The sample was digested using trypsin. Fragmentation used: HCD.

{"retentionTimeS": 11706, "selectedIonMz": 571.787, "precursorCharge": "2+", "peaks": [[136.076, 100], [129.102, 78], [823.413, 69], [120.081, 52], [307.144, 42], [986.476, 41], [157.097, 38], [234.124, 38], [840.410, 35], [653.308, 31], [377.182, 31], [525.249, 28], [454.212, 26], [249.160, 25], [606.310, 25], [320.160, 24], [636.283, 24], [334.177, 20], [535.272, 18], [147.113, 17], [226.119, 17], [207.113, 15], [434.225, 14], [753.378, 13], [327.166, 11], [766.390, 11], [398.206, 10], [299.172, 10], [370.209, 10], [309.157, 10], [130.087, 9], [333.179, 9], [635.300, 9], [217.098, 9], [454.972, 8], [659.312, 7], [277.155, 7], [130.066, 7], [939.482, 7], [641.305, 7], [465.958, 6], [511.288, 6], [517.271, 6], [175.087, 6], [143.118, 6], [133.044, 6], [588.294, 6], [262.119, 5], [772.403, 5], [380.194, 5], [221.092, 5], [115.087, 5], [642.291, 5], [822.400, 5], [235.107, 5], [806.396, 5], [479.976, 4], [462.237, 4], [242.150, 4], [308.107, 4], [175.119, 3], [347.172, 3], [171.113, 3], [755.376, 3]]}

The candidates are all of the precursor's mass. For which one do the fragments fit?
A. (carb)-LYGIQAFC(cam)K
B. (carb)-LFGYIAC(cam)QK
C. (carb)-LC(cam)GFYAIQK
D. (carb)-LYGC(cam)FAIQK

A fits best. A count of matched b and y ions gives 11 for A, 3 for B, 3 for C and 7 for D.

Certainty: 99%
Fragment matches: imm. F = 120.081; a(1) = 129.102; y(1)-NH3 = 130.087; imm. C(cam) = 133.044; imm. Y = 136.076; int(GI-CO) = 143.118; y(1) = 147.113; b(1) = 157.097; int(GI) = 171.113; int(YG) = 221.092; int(IQ) = 242.150; int(GIQ) = 299.172; y(2) = 307.144; int(FC(cam)) = 308.107; b(2) = 320.160; int(YGI) = 334.177; int(QAF) = 347.172; int(GIQA) = 370.209; b(3) = 377.182; y(3) = 454.212; int(YGIQ) = 462.237; y(4) = 525.249; y(5)-NH3 = 636.283; y(5) = 653.308; y(6) = 766.390; y(7) = 823.413; y(8) = 986.476
Likely co-fragmented peptide: NFPQTALVSFATTGEK, 3+, precursor 570.96. Ions: b(2) = 262.119; y(3) = 333.179; y(4) = 434.225; y(5) = 535.272; y(6) = 606.310; b(6) = 659.312; y(7) = 753.378; b(7) = 772.403; y(8) = 840.410; y(9) = 939.482